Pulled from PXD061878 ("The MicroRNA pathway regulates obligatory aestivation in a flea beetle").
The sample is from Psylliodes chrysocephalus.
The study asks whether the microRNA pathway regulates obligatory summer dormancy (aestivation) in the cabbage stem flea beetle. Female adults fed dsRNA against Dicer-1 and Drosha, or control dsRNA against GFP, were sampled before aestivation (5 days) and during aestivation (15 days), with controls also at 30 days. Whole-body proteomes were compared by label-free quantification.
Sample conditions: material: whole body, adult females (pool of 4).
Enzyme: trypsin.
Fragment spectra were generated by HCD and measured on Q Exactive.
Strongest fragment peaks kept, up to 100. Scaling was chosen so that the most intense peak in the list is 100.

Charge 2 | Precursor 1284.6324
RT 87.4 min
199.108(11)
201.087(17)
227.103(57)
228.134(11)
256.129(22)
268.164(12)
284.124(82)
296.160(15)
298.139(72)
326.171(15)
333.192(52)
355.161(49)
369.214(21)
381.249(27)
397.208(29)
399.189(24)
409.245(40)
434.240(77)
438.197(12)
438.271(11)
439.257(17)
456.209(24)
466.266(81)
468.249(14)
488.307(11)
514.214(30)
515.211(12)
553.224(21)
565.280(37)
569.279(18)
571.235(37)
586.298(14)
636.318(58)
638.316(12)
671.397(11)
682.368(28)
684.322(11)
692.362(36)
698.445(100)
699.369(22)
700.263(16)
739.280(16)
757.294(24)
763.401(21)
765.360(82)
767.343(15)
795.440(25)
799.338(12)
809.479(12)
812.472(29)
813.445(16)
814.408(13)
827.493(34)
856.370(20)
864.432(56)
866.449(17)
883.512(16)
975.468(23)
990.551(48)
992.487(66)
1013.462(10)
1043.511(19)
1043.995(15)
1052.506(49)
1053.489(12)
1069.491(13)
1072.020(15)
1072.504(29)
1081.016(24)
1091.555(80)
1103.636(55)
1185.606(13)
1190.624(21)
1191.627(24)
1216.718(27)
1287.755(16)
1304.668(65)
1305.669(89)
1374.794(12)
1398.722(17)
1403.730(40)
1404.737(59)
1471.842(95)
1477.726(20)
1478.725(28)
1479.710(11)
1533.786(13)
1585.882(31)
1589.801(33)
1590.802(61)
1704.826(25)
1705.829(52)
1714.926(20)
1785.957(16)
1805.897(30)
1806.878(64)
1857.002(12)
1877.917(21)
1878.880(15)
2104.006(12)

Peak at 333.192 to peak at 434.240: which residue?
It works out to 101.048, which fits threonine (T) (residue mass 101.048).

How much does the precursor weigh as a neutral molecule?
Multiplying (m/z − 1.00728) by 2 gives a neutral mass of 2567.250 Da.

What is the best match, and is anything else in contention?
(-17.03)-QALLGPEATDGEVNVVQVEAMTWK
Probability correct: 99%

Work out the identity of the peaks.
333.19  y2+
434.24  y3+
565.28  y4+
636.32  y5+
765.36  y6+
992.49  y8+
1091.56  y9+
1190.62  y10+
1304.67  y11+
1403.73  y12+
1589.80  y14+
296.16  b3+
409.25  b4+
466.27  b5+
692.36  b7+
763.40  b8+
1477.73  b15+
975.47  y8-NH3+
268.16  a3+
381.25  a4+
438.27  a5+
284.12  int(GPE)
298.14  int(PEA)
355.16  int(GPEA)
397.21  int(LGPE)
399.19  int(PEAT)
514.21  int(PEATD)
571.24  int(PEATDG)
1191.63  y10+ isotope
1305.67  y11+ isotope
1404.74  y12+ isotope
1478.73  b15+ isotope
1590.80  y14+ isotope

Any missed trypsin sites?
None present.

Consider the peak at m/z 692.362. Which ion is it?
m/z 692.362 is assigned as b7+, that is, the first 7 residues (QALLGPE), charge 1+.